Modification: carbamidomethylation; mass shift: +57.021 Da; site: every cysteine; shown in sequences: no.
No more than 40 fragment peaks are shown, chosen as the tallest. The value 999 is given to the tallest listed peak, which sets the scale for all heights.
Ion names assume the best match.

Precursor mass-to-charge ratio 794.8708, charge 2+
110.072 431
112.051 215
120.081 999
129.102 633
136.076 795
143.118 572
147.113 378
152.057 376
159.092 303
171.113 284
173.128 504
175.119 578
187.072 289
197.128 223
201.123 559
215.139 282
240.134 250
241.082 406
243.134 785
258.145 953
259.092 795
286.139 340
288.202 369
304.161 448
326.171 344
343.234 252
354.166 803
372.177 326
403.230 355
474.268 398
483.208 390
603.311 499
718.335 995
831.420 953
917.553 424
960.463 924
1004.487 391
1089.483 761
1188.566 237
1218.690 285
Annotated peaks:
175.119,y1+
241.082,b2-NH3+
304.161,y2+
354.166,b3-NH3+
372.177,internal-ELE
403.230,y3+
474.268,y4+
483.208,b4-NH3+
603.311,y5+
718.335,y6+
831.420,y7+
960.463,y8+
Proposed sequence: QELEEELDEAVER (high)
PTMs: none
Precursor error: +0.4 ppm
Protein match: Neuroendocrine convertase 2 (Pcsk2, P21661)
Location: 616-628
Neutral mass: 1587.727 Da
Stretches of unproven order: Q1-E5

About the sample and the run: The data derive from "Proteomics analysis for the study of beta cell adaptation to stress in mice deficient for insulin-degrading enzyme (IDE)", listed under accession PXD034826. This sample is of Mus musculus origin. Conditions of this sample: strain: NOD; material: pancreatic islets. Proteins were digested with trypsin. For these measurements the instrument was timsTOF. Multiply charged fragments may be listed at their singly charged m/z, since the data were charge-deconvoluted.